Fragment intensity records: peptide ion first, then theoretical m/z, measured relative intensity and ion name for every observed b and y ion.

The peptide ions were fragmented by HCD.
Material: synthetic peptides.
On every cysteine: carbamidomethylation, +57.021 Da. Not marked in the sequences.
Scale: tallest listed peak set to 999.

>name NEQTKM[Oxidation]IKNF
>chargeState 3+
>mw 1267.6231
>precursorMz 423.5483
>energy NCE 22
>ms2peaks
add_peak(166.086, 266) "y1"
add_peak(244.093, 266) "b2"
add_peak(280.129, 160) "y2"
add_peak(301.151, 27) "b5++"
add_peak(334.675, 120) "y5++"
add_peak(372.151, 53) "b3"
add_peak(374.668, 27) "b6++"
add_peak(398.723, 133) "y6++"
add_peak(408.224, 293) "y3"
add_peak(449.247, 639) "y7++"
add_peak(473.199, 40) "b4"
add_peak(495.258, 93) "b8++"
add_peak(513.276, 999) "y8++"
add_peak(521.308, 186) "y4"
add_peak(552.279, 200) "b9++"
add_peak(577.797, 759) "y9++"
add_peak(601.294, 40) "b5"
add_peak(668.344, 160) "y5"
add_peak(748.329, 13) "b6"
add_peak(861.413, 27) "b7"

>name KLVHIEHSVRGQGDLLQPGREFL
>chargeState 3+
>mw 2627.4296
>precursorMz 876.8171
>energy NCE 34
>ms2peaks
add_peak(132.102, 42) "y1"
add_peak(242.186, 84) "b2"
add_peak(279.170, 42) "y2"
add_peak(341.255, 211) "b3"
add_peak(478.314, 253) "b4"
add_peak(591.398, 141) "b5"
add_peak(621.336, 42) "y5"
add_peak(715.375, 42) "y13++"
add_peak(718.388, 506) "y6"
add_peak(778.918, 183) "b14++"
add_peak(793.426, 56) "y14++"
add_peak(835.460, 56) "b15++"
add_peak(842.960, 42) "y15++"
add_peak(846.447, 127) "y7"
add_peak(857.499, 42) "b7"
add_peak(886.476, 225) "y16++"
add_peak(892.002, 70) "b16++"
add_peak(955.006, 520) "y17++"
add_peak(959.531, 127) "y8"
add_peak(1019.527, 999) "y18++"
add_peak(1072.615, 394) "y9"
add_peak(1076.069, 760) "y19++"
add_peak(1144.598, 605) "y20++"
add_peak(1194.133, 211) "y21++"
add_peak(1244.663, 42) "y11"
add_peak(1250.675, 56) "y22++"
add_peak(1429.743, 56) "y13"

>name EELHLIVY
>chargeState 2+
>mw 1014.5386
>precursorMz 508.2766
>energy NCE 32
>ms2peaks
add_peak(182.081, 999) "y1"
add_peak(259.092, 30) "b2"
add_peak(281.150, 280) "y2"
add_peak(311.663, 30) "b5++"
add_peak(368.205, 10) "b6++"
add_peak(372.177, 10) "b3"
add_peak(509.235, 380) "b4"
add_peak(622.320, 919) "b5"
add_peak(735.404, 619) "b6"
add_peak(834.472, 160) "b7"

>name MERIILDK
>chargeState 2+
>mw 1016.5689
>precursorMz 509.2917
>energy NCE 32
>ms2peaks
add_peak(147.113, 519) "y1"
add_peak(261.090, 40) "b2"
add_peak(262.140, 579) "y2"
add_peak(322.183, 40) "b5++"
add_peak(375.224, 150) "y3"
add_peak(379.250, 40) "y6++"
add_peak(417.191, 180) "b3"
add_peak(436.239, 30) "b7++"
add_peak(488.308, 40) "y4"
add_peak(530.276, 220) "b4"
add_peak(601.392, 40) "y5"
add_peak(643.360, 619) "b5"
add_peak(756.444, 529) "b6"
add_peak(871.471, 999) "b7"
add_peak(886.536, 70) "y7"

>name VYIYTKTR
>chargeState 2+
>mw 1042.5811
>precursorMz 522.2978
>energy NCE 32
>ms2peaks
add_peak(175.119, 50) "y1"
add_peak(263.139, 599) "b2"
add_peak(276.167, 40) "y2"
add_peak(334.690, 100) "y5++"
add_peak(376.223, 70) "b3"
add_peak(391.232, 270) "y6++"
add_peak(404.262, 70) "y3"
add_peak(472.764, 240) "y7++"
add_peak(505.309, 370) "y4"
add_peak(668.373, 999) "y5"
add_peak(781.457, 909) "y6"
add_peak(944.520, 200) "y7"

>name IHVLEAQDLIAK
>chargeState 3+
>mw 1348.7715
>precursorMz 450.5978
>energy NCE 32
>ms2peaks
add_peak(147.113, 350) "y1"
add_peak(218.150, 699) "y2"
add_peak(251.150, 689) "b2"
add_peak(296.676, 50) "b5++"
add_peak(331.234, 360) "y3"
add_peak(332.195, 60) "b6++"
add_peak(344.205, 10) "y6++"
add_peak(350.219, 999) "b3"
add_peak(444.318, 260) "y4"
add_peak(463.303, 340) "b4"
add_peak(559.345, 579) "y5"
add_peak(592.345, 490) "b5"
add_peak(663.382, 180) "b6"
add_peak(687.404, 160) "y6"
add_peak(758.441, 60) "y7"
add_peak(906.468, 60) "b8"

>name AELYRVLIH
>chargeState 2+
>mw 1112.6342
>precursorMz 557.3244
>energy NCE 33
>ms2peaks
add_peak(156.077, 999) "y1"
add_peak(201.087, 120) "b2"
add_peak(269.161, 110) "y2"
add_peak(314.171, 20) "b3"
add_peak(366.706, 20) "b6++"
add_peak(382.245, 10) "y3"
add_peak(400.742, 10) "y6++"
add_peak(457.285, 90) "y7++"
add_peak(481.313, 10) "y4"
add_peak(521.806, 40) "y8++"
add_peak(633.336, 70) "b5"
add_peak(637.414, 30) "y5"
add_peak(732.404, 100) "b6"
add_peak(800.478, 100) "y6"
add_peak(845.488, 330) "b7"
add_peak(913.562, 120) "y7"
add_peak(958.572, 490) "b8"
add_peak(1042.604, 20) "y8"

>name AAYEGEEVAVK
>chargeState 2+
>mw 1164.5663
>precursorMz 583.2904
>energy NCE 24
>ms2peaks
add_peak(143.081, 130) "b2"
add_peak(147.113, 90) "y1"
add_peak(246.181, 40) "y2"
add_peak(306.145, 200) "b3"
add_peak(317.218, 80) "y3"
add_peak(416.287, 40) "y4"
add_peak(435.187, 160) "b4"
add_peak(492.209, 20) "b5"
add_peak(512.253, 999) "y9++"
add_peak(545.329, 60) "y5"
add_peak(547.772, 70) "y10++"
add_peak(621.251, 10) "b6"
add_peak(674.372, 60) "y6"
add_peak(731.393, 789) "y7"
add_peak(750.294, 20) "b7"
add_peak(849.362, 30) "b8"
add_peak(860.436, 460) "y8"
add_peak(920.400, 40) "b9"
add_peak(1019.468, 40) "b10"
add_peak(1023.499, 310) "y9"
add_peak(1094.536, 20) "y10"